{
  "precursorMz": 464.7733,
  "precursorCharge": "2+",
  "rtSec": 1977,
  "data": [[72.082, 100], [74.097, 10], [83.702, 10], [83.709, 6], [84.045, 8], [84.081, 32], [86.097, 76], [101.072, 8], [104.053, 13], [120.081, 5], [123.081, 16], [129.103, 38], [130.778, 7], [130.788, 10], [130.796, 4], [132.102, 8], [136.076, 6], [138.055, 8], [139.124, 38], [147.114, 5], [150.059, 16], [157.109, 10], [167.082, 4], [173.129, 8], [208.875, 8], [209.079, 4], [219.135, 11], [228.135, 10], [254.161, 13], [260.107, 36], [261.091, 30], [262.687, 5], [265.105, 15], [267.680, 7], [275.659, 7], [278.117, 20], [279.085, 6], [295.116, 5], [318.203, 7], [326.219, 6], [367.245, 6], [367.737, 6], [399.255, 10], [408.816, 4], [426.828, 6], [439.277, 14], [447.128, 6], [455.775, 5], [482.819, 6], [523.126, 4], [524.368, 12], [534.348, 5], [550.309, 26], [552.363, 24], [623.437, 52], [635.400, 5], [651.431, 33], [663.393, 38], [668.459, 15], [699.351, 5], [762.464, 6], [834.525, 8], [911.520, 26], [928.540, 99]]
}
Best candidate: RPGKIVQM, probability 99%
PTMs: none
Chemical formula: C40H73N13O10S
Intensity explained: 58%
Backbone bonds with an ion: 5 of 7
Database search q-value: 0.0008
From protein: Serine/threonine-protein phosphatase PP1-beta catalytic subunit (PPP1CB, P62140)
Location: 22-29
Precursor neutral mass: 927.532 Da
Stretches of unproven order: R1-P2, G3-K4
Peaks accounted for: imm(V) (72.082); prec (928.540); imm(L/I) (86.097); a6 (623.437); y2-H2O (260.107); b6 (651.431); imm(K-NH3) (84.081); y2-NH3 (261.091); b5 (552.363); y2 (278.117); y1 (150.059); b4 (439.277); b2 (254.161); imm(M) (104.053); a5 (524.368); imm(Q-NH3) (84.045); imm(Q) (101.072); b5-H2O²⁺ (267.680); b6²⁺ (326.219); b7-NH3 (762.464); b5-H2O (534.348)

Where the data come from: Organism(s): Homo sapiens. Was there a digestion step? No, the peptides were measured without protease treatment. The mass spectrometer used for acquisition was Q Exactive HF.